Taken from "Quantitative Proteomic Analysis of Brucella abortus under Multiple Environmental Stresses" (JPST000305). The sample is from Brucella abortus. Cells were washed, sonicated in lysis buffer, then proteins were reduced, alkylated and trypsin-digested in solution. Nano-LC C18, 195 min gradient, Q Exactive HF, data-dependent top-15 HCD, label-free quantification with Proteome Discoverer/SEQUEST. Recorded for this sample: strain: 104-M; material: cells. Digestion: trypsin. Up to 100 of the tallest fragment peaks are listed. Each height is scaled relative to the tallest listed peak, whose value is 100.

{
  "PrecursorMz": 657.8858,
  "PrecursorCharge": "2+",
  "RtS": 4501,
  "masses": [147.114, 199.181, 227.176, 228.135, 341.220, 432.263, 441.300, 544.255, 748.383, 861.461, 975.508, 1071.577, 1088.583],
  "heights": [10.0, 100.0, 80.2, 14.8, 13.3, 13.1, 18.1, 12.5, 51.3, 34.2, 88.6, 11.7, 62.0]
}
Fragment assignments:
  147.114 y1
  432.263 y3
  748.383 y6
  861.461 y7
  975.508 y8
  1088.583 y9
  227.176 b2
  1071.577 y9-NH3
  199.181 a2
  228.135 internal-IN
  341.220 internal-LIN
Possible sequences:
1) LLINLMNAWVK - 0.99
Calculated mass: 1313.7530 Da; Mass error: +3.1 ppm; Share of listed intensity explained: 94%